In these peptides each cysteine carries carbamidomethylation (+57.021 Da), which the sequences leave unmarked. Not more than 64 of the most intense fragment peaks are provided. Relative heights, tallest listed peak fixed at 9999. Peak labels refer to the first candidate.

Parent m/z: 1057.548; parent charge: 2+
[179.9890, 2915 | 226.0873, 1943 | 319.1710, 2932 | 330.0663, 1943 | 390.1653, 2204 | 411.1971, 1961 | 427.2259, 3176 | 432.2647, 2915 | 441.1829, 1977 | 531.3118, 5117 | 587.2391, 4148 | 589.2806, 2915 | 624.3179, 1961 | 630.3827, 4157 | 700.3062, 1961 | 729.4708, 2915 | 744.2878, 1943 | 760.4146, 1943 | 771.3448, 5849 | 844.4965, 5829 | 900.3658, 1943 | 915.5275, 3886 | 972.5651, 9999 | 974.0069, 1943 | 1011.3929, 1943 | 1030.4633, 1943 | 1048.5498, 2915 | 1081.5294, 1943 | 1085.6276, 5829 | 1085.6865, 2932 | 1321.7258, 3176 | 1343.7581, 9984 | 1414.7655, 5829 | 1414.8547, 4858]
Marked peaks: y3 at 319.1710, y4 at 432.2647, y6 at 630.3827, y7 at 729.4708, y8 at 844.4965, y9 at 915.5275, y10 at 972.5651, y11 at 1085.6276, y14 at 1414.7655, b5 at 587.2391, b6 at 700.3062, b7 at 771.3448, prec-H2O++ at 1048.5498
Top candidate: DEVNELAEELGADVVVIGSR (confident, 99%)
Formula: C89H148N24O35 | Calculated monoisotopic mass: 2113.0539 Da | Intensity explained: 49%

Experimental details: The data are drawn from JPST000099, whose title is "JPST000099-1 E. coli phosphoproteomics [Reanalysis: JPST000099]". Source organism: Escherichia coli. Sample details: extract: phosphopeptide enrichment. The digest was prepared with trypsin. The spectra were recorded on TripleTOF 5600.